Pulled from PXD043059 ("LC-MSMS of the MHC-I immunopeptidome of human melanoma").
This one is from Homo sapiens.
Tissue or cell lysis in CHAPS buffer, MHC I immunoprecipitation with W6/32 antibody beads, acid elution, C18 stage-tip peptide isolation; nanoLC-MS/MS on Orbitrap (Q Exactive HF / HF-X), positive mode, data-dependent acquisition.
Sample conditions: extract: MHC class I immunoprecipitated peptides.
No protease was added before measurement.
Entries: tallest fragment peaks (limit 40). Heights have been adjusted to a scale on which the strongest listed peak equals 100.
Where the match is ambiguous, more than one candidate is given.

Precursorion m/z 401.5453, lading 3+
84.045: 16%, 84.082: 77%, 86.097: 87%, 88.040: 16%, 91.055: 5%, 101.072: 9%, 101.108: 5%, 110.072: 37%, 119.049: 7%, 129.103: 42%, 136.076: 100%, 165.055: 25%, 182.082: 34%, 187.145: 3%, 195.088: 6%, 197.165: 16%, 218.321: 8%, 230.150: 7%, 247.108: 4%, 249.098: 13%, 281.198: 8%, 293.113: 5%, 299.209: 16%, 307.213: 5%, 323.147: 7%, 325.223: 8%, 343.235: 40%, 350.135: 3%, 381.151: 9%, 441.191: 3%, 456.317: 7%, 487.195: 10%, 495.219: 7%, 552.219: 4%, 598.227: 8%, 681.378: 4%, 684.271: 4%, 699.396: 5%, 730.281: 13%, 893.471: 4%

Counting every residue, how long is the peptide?
Peptide length = 10 residues.

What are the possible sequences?
#1 KTLLDQHGQY - 99%

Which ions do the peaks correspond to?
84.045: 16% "Imm-Q-NH3", 84.082: 77% "Imm-K-NH3", 86.097: 87% "Imm-L/I", 88.040: 16% "Imm-D", 91.055: 5% "n/a", 101.072: 9% "Imm-Q", 101.108: 5% "a1", 110.072: 37% "Imm-H", 119.049: 7% "n/a", 129.103: 42% "n/a", 136.076: 100% "Imm-Y", 165.055: 25% "n/a", 182.082: 34% "y1", 187.145: 3% "n/a", 195.088: 6% "internal HG", 197.165: 16% "n/a", 218.321: 8% "n/a", 230.150: 7% "b2", 247.108: 4% "n/a", 249.098: 13% "n/a", 281.198: 8% "n/a", 293.113: 5% "y2-NH3", 299.209: 16% "n/a", 307.213: 5% "n/a", 323.147: 7% "internal QHG", 325.223: 8% "b3-H2O", 343.235: 40% "b3", 350.135: 3% "y3-NH3", 381.151: 9% "internal DQH", 441.191: 3% "n/a", 456.317: 7% "b4", 487.195: 10% "y4-NH3", 495.219: 7% "n/a", 552.219: 4% "n/a", 598.227: 8% "n/a", 681.378: 4% "n/a", 684.271: 4% "n/a", 699.396: 5% "b6", 730.281: 13% "y6-NH3", 893.471: 4% "n/a"

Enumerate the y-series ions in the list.
y1.

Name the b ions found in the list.
b2, b3, b4 and b6.